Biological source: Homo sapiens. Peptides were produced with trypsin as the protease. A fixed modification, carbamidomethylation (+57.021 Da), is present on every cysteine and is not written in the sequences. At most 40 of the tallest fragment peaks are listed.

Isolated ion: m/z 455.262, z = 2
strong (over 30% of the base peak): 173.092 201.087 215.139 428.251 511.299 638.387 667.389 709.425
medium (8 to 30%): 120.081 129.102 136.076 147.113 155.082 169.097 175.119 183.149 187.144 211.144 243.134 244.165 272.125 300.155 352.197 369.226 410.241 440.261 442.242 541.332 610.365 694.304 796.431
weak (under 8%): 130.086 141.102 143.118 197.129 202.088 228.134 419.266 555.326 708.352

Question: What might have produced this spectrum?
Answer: LEGVAAPPR (99%)

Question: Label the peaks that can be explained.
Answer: 175.119 (y1+ +R), 369.226 (y3+ +PP), 440.261 (y4+ +A), 511.299 (y5+ +A), 610.365 (y6+ +V), 667.389 (y7+ +G), 796.431 (y8+ +E), 243.134 (b2+ +LE), 300.155 (b3+ +G), 352.197 (y3-NH3+), 215.139 (a2+), 228.134 (internal GVA)
Likely co-fragmented peptide: AEAPLPSPK (2+), giving 147.113 (y1+), 201.087 (b2+), 244.165 (y2+), 272.125 (b3+), 428.251 (y4+), 541.332 (y5+), 638.387 (y6+), 709.425 (y7+)